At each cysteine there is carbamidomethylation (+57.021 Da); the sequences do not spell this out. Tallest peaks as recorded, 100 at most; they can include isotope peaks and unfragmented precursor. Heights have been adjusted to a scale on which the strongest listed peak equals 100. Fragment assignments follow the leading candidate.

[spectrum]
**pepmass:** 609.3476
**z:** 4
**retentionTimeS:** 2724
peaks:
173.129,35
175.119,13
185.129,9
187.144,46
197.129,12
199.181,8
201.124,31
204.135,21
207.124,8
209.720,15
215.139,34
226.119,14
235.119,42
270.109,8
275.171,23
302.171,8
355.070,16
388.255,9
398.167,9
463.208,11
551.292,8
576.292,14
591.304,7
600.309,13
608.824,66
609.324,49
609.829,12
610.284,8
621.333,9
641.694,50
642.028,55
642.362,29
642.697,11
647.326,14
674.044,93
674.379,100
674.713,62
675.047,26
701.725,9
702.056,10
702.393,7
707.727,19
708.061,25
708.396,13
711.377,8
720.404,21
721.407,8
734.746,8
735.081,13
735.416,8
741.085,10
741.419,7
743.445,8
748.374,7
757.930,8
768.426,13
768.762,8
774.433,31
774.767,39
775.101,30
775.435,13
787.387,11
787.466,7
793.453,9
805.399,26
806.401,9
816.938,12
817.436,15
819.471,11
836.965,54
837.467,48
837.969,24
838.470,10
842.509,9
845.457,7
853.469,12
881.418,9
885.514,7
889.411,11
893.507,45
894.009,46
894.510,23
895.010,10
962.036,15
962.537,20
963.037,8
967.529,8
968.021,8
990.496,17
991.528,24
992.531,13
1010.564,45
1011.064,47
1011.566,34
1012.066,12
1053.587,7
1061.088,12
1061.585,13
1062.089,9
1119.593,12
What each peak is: 204.135 is y2 | 275.171 is y3 | 388.255 is y4 | 787.466 is y8 | 757.930 is y14 2+ | 793.453 is y15 2+ | 836.965 is y16 2+ | 893.507 is y17 2+ | 962.036 is y18 2+ | 641.694 is y18 3+ | 1010.564 is y19 2+ | 674.044 is y19 3+ | 1061.088 is y20 2+ | 707.727 is y20 3+ | 774.433 is y22 3+ | 215.139 is b2 | 197.129 is b2-H2O | 187.144 is a2 | 173.129 is int TV-CO | 201.124 is int TV | 207.124 is int PH-CO | 235.119 is int PH | 302.171 is int TVT | 642.028 is y18 3+ isotope | 642.362 is y18 3+ 2nd isotope | 642.697 is y18 3+ 3rd isotope | 674.379 is y19 3+ isotope | 674.713 is y19 3+ 2nd isotope | 675.047 is y19 3+ 3rd isotope | 708.061 is y20 3+ isotope | 708.396 is y20 3+ 2nd isotope | 774.767 is y22 3+ isotope | 775.101 is y22 3+ 2nd isotope | 775.435 is y22 3+ 3rd isotope | 837.467 is y16 2+ isotope | 837.969 is y16 2+ 2nd isotope | 838.470 is y16 2+ 3rd isotope | 894.009 is y17 2+ isotope | 894.510 is y17 2+ 2nd isotope | 895.010 is y17 2+ 3rd isotope | 962.537 is y18 2+ isotope | 963.037 is y18 2+ 2nd isotope | 1011.064 is y19 2+ isotope | 1011.566 is y19 2+ 2nd isotope | 1012.066 is y19 2+ 3rd isotope | 1061.585 is y20 2+ isotope | 1062.089 is y20 2+ 2nd isotope
Best hit: ITVTPHISALTLREDSIAQIAGK
Est. probability: 99%
Modifications: none
Molecular formula: C107H184N30O34
Mass error: +0.9 ppm
Explained intensity: 67%
Bond coverage: 13 of 22
Protein: D-3-Phosphoglycerate dehydrogenase (H16_A0185, Q0KF84)
Position in protein: 271-293
Species: Cupriavidus necator
Order not shown by the fragments: L10-D15, S16-Q19, G22-K23
Likely also present: IAYVTGGMGGIGTAICQR [z=3] - 175.119 is y1 | 185.129 is b2 | 463.208 is y3 | 576.292 is y4 | 647.326 is y5 | 748.374 is y6 | 805.399 is y7

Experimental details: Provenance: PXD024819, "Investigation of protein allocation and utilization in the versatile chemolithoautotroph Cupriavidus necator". The sample analysed here came from Cupriavidus necator H16. Recorded for this sample: strain: H16 (DSM 428); genome: GCA_000009285.2; material: whole cells; setting: chemostat steady state; medium: minimal medium, ammonium limitation (fructose carbon source); dilution rate: 0.25 per hour. For digestion, trypsin was used. How were the spectra acquired? On Q Exactive HF, using HCD.